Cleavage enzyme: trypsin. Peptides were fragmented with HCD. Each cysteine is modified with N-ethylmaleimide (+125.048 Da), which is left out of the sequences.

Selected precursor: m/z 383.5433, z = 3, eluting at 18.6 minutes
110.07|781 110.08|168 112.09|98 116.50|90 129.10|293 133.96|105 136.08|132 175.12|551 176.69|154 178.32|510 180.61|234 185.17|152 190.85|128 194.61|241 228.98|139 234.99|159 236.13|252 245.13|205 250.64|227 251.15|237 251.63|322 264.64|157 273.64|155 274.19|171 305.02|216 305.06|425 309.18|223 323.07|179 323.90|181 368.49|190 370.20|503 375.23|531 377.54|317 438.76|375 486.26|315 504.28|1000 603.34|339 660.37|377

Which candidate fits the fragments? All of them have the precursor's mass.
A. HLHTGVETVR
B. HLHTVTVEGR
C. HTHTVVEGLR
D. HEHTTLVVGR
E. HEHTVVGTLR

Best fit: A

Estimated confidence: 99%
Fragment matches: immonium H = 110.07; immonium R-NH3 = 112.09; y1 = 175.12; b3^2+ = 194.61; b4-H2O^2+ = 236.13; b4^2+ = 245.13; b2 = 251.15; b5-H2O^2+ = 264.64; b5^2+ = 273.64; y2 = 274.19; b3-H2O = 370.20; y3 = 375.23; p-H2O^3+ = 377.54; y4-H2O = 486.26; y4 = 504.28; y5 = 603.34; y6 = 660.37